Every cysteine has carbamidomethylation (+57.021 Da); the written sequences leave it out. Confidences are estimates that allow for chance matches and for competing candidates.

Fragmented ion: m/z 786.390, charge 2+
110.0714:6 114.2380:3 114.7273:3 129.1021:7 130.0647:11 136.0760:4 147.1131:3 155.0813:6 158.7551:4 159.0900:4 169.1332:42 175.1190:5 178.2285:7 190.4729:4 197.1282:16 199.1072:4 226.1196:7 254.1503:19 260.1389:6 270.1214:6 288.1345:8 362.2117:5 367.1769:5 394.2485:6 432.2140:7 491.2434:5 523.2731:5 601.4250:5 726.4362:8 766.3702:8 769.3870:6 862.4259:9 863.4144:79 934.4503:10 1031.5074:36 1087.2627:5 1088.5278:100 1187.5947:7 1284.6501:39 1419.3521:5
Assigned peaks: {"y1 +K": 147.1131, "y4 +Q[Deamidated]SQ": 491.2434, "y7 +STS": 766.3702, "y8 +P": 863.4144, "y8^2+": 432.2140, "y9 +A": 934.4503, "y10 +P": 1031.5074, "y11 +G": 1088.5278, "y12 +V": 1187.5947, "y13 +P": 1284.6501, "b2 +WT": 288.1345, "y1-18": 129.1021, "b2-18": 270.1214, "b3-18": 367.1769, "b5-18": 523.2731, "a2": 260.1389, "internal GP": 155.0813, "internal PV-28": 169.1332, "internal PV": 197.1282, "internal TP": 199.1072, "internal GPA": 226.1196, "internal PVG": 254.1503, "imm. W": 159.0900}
Candidate: WTPVGPAPSTSQ[Deamidated]SQK
Match confidence: strong
Other candidates: WTPVGPAPSTSQSQ[Deamidated]K (very weak)
Modifications: deamidation on Q12
Formula: C69H106N18O24
Calculated monoisotopic mass: 1570.7627 Da
Precursor neutral mass: 1570.765 Da
Residues the ladder does not order: W1-T2, S9-S11, Q12-Q14

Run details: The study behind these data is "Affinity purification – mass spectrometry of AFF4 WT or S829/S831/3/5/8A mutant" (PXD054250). This sample is of Homo sapiens origin. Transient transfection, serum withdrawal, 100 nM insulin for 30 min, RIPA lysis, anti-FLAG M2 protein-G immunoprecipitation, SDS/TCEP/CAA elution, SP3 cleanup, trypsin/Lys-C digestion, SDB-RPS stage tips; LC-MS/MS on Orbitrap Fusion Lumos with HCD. The sample: strain: HEK293T; material: cells; treatment: insulin; dose: 100 nM; time: 30 min; extract: anti-FLAG immunoprecipitation. Digestion protease: trypsin. Mass spectrometer used: Orbitrap Fusion Lumos. Where isotope peaks gave a fragment's charge, it was converted to its singly charged m/z.